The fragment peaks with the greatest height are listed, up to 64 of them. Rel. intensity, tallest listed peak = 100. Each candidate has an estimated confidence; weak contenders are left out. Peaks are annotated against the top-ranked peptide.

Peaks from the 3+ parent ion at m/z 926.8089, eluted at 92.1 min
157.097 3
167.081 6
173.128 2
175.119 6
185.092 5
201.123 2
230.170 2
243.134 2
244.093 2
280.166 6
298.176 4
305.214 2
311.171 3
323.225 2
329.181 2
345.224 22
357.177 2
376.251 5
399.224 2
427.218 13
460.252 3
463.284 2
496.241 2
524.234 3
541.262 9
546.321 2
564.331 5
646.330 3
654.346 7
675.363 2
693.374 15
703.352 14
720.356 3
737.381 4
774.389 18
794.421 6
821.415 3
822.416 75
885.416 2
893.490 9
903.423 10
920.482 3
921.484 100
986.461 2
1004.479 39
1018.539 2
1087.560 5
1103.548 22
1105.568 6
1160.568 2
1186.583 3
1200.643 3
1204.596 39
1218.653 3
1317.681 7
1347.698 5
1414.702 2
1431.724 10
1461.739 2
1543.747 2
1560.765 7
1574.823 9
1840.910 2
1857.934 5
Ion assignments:
175.119 → y1 +R
345.224 → y3 +GL
460.252 → y4 +D
646.330 → y5 +W
703.352 → y6 +G
774.389 → y7 +A
903.423 → y8 +E
1004.479 → y9 +T
1103.548 → y10 +V
1204.596 → y11 +T
1317.681 → y12 +L
1431.724 → y13 +N
1560.765 → y14 +E
1857.934 → y17 +PSL
376.251 → b1 +[+304.2071]-A
463.284 → b2 +S
564.331 → b3 +T
693.374 → b4 +E
822.416 → b5 +E
921.484 → b6 +V
1018.539 → b7 +P
1105.568 → b8 +S
1218.653 → b9 +L
1347.698 → b10 +E
1461.739 → b11 +N
1574.823 → b12 +L
885.416 → y8-H2O
986.461 → y9-H2O
1186.583 → y11-H2O
1414.702 → y13-NH3
1543.747 → y14-NH3
1840.910 → y17-NH3
546.321 → b3-H2O
675.363 → b4-H2O
1087.560 → b8-H2O
1200.643 → b9-H2O
794.421 → a5
893.490 → a6
157.097 → internal PS-CO
167.081 → internal PS-H2O
173.128 → internal SL-CO
185.092 → internal PS
201.123 → internal SL
243.134 → internal LE
244.093 → internal EN
280.166 → internal PSL-H2O
298.176 → internal PSL
311.171 → internal NLT-H2O
329.181 → internal NLT
357.177 → internal LEN
427.218 → internal PSLE
541.262 → internal PSLEN
654.346 → internal PSLENL
305.214 → intact tag
Proposed peptide: [+304.2071]-ASTEEVPSLENLTVTEAGWDGLR (confident)
Modifications: a TMTpro tag on the N-terminus
Chemical formula: C114[13C]7H193N29[15N]2O43
Theoretical neutral mass: 2777.4044 Da
Matched intensity: 96%
Backbone bonds with an ion: 21 of 22

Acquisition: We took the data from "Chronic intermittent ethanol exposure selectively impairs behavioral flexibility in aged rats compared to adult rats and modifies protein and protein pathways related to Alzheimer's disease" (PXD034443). Sample origin: Rattus norvegicus. For digestion, trypsin was used. Spectrometer: Q Exactive HF.